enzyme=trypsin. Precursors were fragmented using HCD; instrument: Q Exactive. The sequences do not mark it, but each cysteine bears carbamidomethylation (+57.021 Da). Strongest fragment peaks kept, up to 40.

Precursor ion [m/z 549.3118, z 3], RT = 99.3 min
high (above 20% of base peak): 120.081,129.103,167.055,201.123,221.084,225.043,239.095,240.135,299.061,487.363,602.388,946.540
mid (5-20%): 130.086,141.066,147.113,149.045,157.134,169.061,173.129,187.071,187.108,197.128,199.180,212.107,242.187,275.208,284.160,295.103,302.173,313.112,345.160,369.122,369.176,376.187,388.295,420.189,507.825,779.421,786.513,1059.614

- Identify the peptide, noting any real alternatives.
  EGVTSLICAIN[Deamidated]VLKK
Conf.: 99%

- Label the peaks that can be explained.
  y1 at 147.113, y2 at 275.208, y3 at 388.295, y4 at 487.363, y5 at 602.388, y7 at 786.513, y8 at 946.540, y9 at 1059.614, b2 at 187.071, y1-H2O at 129.103, y1-NH3 at 130.086, b2-H2O at 169.061, b4-H2O at 369.176, TSL-H2O internal at 284.160, TSL internal at 302.173, ICA internal at 345.160

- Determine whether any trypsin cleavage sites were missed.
  Missed cleavage count: 1; located after K14.